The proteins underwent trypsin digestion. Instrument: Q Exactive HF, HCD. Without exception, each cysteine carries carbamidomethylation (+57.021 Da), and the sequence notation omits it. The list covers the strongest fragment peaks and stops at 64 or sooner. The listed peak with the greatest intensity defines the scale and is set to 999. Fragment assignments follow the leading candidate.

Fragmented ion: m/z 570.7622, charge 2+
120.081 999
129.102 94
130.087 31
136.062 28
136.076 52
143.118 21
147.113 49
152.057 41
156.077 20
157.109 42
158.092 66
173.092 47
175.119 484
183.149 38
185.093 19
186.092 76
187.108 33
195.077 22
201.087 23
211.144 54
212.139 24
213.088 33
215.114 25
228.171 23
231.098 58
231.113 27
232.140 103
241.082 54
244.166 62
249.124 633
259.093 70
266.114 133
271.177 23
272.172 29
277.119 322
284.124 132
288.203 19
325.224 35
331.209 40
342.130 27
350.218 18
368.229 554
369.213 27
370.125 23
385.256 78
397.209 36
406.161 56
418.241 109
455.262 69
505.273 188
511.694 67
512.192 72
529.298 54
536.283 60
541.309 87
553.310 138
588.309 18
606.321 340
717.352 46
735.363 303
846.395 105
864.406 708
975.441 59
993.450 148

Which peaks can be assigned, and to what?
- 120.081: imm(F)
- 157.109: y1-H2O+
- 158.092: y1-NH3+
- 175.119: y1+
- 187.108: int(SV)
- 213.088: int(ET-H2O)
- 215.114: y2-NH3+
- 231.098: int(ET)
- 232.140: y2+
- 241.082: int(EE-H2O)
- 249.124: a2+
- 259.093: int(EE)
- 277.119: b2+
- 331.209: y3+
- 406.161: b3+
- 418.241: y4+
- 505.273: y5+
- 588.309: y6-H2O+
- 606.321: y6+
- 717.352: y7-H2O+
- 735.363: y7+
- 846.395: y8-H2O+
- 864.406: y8+
- 975.441: y9-H2O+
- 993.450: y9+

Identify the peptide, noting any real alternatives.
FEEETSSVGR 99%